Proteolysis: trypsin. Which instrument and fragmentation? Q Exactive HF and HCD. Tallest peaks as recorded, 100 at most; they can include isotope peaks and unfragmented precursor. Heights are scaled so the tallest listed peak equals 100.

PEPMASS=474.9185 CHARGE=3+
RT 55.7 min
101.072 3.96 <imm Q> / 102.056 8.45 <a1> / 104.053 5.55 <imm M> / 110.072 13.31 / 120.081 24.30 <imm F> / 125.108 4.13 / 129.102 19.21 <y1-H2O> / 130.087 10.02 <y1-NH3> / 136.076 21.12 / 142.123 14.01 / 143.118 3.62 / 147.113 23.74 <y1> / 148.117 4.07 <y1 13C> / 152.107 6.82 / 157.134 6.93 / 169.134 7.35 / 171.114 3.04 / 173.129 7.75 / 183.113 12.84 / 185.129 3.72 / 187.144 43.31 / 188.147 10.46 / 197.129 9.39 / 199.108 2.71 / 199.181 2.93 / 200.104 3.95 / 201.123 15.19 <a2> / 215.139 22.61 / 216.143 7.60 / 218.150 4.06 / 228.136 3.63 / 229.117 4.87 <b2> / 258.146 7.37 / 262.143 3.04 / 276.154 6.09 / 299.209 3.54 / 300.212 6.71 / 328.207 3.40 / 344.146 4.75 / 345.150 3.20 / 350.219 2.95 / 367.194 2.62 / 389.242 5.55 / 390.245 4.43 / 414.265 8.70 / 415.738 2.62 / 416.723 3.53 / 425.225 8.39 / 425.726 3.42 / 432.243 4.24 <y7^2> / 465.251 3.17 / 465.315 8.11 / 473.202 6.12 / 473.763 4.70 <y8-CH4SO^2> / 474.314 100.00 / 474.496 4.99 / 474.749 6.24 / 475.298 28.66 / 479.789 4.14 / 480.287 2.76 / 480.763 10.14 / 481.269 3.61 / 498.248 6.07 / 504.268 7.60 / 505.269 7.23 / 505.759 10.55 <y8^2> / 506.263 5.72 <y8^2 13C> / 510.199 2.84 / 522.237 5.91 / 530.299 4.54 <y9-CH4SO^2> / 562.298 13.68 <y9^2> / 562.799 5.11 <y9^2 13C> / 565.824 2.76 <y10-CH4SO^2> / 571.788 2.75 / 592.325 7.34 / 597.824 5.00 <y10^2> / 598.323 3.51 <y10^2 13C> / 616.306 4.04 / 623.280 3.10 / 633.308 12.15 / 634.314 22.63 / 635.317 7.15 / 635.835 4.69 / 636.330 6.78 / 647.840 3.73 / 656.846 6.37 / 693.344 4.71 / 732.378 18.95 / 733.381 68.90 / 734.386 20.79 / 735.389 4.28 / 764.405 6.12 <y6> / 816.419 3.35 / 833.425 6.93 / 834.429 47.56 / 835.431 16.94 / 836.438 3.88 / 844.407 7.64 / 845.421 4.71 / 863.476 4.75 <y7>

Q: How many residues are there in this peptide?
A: 12 residues.

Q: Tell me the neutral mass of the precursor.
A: Subtract 1.00728 from the m/z and multiply the result by 3: 1421.734 Da.

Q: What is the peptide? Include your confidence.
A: {"EVALM[+15.9949]VQERFGK": "98%"}
Probable co-eluting peptide: LTVEDLEK [z=2] - b2 215.139, y2 276.154, y3 389.242, y4 504.268, y5 633.308, y6 732.378, y7 833.425